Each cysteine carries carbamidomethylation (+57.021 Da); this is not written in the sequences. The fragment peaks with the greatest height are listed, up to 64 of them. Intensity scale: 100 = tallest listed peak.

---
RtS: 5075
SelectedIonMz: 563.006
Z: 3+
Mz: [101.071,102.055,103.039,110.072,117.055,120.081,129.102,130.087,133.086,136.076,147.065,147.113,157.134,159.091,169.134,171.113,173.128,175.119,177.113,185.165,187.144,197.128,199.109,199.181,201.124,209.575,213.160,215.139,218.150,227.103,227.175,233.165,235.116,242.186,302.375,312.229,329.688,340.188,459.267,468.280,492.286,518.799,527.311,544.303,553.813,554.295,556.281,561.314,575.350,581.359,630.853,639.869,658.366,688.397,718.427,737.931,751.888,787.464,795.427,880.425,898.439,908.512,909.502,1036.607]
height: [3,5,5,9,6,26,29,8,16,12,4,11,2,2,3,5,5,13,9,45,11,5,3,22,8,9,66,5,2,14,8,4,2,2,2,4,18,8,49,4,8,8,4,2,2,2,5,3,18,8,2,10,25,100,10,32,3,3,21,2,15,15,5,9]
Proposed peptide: IVVPEIKLHPWVTR
Certainty: almost certain, 99%
Other contenders: n/a
Monoisotopic mass: 1685.9981 Da
Cleavages seen: 11 of 13
From protein: Calcium/calmodulin-dependent protein kinase kinase 2 (CAMKK2, Q96RR4)
Protein's organism: Homo sapiens
Order not fixed by the main ion series: W11-T13
Assignments: 175.119 -> y1 | 561.314 -> y4 | 658.366 -> y5 | 329.688 -> y5^2 | 795.427 -> y6 | 908.512 -> y7 | 1036.607 -> y8 | 575.350 -> y9^2 | 639.869 -> y10^2 | 688.397 -> y11^2 | 459.267 -> y11^3 | 737.931 -> y12^2 | 492.286 -> y12^3 | 787.464 -> y13^2 | 213.160 -> b2 | 312.229 -> b3 | 185.165 -> a2 | 169.134 -> internal VP-CO | 173.128 -> internal VT-CO | 197.128 -> internal VP | 199.109 -> internal PE-CO | 201.124 -> internal VT | 227.103 -> internal PE | 242.186 -> internal IK | 340.188 -> internal PEI | 468.280 -> internal PEIK | 718.427 -> internal PEIKLH | 102.055 -> imm E | 110.072 -> imm H | 159.091 -> imm W

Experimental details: The sample derives from Homo sapiens. Experimental condition: material: cultured breast cancer cells. Enzyme: trypsin. The fragmentation method was HCD.